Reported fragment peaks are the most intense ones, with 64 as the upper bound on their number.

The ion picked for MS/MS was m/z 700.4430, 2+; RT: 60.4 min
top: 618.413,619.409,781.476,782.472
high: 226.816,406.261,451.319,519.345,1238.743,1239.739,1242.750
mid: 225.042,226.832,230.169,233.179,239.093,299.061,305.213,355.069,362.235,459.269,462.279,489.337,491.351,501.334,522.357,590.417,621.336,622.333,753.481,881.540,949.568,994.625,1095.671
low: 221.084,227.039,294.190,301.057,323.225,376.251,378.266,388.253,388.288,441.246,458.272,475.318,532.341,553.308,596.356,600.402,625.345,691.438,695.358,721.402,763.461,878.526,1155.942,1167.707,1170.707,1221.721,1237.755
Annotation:
- intact tag, 305.213
- a_1, 378.266
- b_1, 406.261
- y_1, 451.319
- a_2, 491.351
- b_2-H2O, 501.334
- b_2, 519.345
- y_2, 522.357
- a_3, 590.417
- b_3-H2O, 600.402
- b_3, 618.413
- y_3, 619.409
- p-H2O++, 691.438
- a_4, 753.481
- b_4-H2O, 763.461
- b_4, 781.476
- y_4, 782.472
- b_5, 878.526
- y_5, 881.540
- b_6, 949.568
- y_6, 994.625
Interpretation: [TMTpro]-TLVYPAK[TMTpro]
Posterior probability: 0.99
Modifications: a TMTpro tag on the N-terminus and a TMTpro tag on K7
Monoisotopic mass: 1398.8732 Da
Backbone bonds with an ion: 6 of 6
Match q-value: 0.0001
Observed mass: 1398.871 Da
Order not fixed by the main ion series: none

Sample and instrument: The protease here was trypsin. MS instrument: Orbitrap Fusion Lumos.